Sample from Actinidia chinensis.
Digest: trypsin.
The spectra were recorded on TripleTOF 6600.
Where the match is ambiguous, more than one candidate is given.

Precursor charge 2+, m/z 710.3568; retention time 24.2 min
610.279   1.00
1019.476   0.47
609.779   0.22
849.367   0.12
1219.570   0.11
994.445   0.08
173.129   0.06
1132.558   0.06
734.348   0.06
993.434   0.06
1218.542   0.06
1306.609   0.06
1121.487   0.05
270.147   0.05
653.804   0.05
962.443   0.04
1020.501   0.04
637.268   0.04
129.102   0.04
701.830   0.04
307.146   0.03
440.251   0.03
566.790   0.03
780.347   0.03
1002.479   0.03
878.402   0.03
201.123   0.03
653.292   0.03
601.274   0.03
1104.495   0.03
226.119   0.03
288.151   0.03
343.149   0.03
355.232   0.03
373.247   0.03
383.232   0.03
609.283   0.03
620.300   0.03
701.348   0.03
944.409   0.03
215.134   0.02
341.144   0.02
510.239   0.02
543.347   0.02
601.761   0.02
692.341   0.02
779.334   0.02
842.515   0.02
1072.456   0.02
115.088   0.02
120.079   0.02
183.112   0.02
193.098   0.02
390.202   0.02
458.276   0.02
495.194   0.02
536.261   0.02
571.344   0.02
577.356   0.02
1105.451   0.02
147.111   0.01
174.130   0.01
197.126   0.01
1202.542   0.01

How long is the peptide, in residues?
13 residues long.

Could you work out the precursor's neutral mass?
With 1.00728 as the proton mass, (m/z − 1.00728) × 2 = 1418.699 Da.

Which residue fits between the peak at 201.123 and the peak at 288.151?
The spacing of 87.028 matches serine (S), whose residue mass is 87.032.

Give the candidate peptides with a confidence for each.
LSSIGLDNTETNR (99%)

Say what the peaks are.
a2 at 173.13; a2 M+1 at 174.13; b2-H2O at 183.11; b2 at 201.12; b3-H2O at 270.15; b3 at 288.15; b4-H2O at 383.23; y3 at 390.20; b5-H2O at 440.25; y9²⁺ at 510.24; a6 at 543.35; y10²⁺ at 566.79; b6 at 571.34; y5 at 620.30; y12²⁺ at 653.80; precursor-H2O²⁺ at 701.35; y6 at 734.35; y7 at 849.37; y8 at 962.44; y9 at 1019.48; y10 at 1132.56; y11-NH3 at 1202.54; y11 at 1219.57; y12 at 1306.61

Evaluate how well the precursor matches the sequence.
Calculation gives m/z 710.3573, hence an error of -0.8 ppm.

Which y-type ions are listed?
y3, y5, y6, y7, y8, y9, y10, y11 and y12.

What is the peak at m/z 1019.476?
For m/z 1019.476, the assignment is y9: the last 9 residues (GLDNTETNR), charge 1+.